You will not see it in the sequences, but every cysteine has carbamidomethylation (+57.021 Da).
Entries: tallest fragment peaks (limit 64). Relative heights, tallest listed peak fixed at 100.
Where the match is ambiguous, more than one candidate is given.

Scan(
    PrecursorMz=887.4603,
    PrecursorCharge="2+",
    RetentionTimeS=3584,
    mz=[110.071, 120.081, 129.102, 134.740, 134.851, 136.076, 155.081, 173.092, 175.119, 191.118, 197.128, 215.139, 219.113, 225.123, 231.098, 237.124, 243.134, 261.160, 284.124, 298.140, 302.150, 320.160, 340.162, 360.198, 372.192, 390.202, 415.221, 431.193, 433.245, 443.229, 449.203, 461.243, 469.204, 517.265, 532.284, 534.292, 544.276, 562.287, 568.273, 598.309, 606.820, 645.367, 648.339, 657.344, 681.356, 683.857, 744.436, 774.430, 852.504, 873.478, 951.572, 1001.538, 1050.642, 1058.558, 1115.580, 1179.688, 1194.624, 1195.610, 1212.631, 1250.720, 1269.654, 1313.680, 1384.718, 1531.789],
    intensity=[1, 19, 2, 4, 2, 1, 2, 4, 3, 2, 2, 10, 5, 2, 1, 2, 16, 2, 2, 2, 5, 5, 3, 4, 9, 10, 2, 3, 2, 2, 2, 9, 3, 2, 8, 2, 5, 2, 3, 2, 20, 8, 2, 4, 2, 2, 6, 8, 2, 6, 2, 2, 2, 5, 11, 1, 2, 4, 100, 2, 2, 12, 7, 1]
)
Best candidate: ELFATPGGQEVLATGQR [99%]
Mods: none
Calculated monoisotopic mass: 1772.9057 Da
Share of listed intensity explained: 87%
Bond coverage: 14 of 16
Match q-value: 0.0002
Measured neutral mass: 1772.906 Da
Peaks accounted for: {"y12": 1212.63, "y12^2": 606.82, "imm. F": 120.08, "b2": 243.13, "b13": 1313.68, "y11": 1115.58, "a2": 215.14, "b3": 390.20, "b3-18": 372.19, "b4": 461.24, "y6": 645.37, "y5": 532.28, "y14": 1384.72, "y7": 744.44, "y8": 873.48, "y10": 1058.56, "b5-18": 544.28, "internal-FAT-18": 302.15, "internal-FAT": 320.16, "internal-FA": 219.11, "y3": 360.20, "y13^2": 657.34, "internal-AT": 173.09, "y12-17": 1195.61, "y1": 175.12, "internal-PGGQE": 469.20, "internal-PGGQEV": 568.27, "internal-PGGQ": 340.16, "a5": 534.29, "b2-18": 225.12, "b5": 562.29, "y9": 1001.54, "b4-18": 443.23, "y12-18": 1194.62, "internal-PG": 155.08, "internal-FA-28": 191.12, "y13-18^2": 648.34, "y12-17^2": 598.31, "internal-LF": 261.16, "y14-18^2": 683.86, "a4": 433.25, "y15": 1531.79}

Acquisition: enzyme=trypsin. MS2 spectra: HCD, acquired on Orbitrap Exploris 480.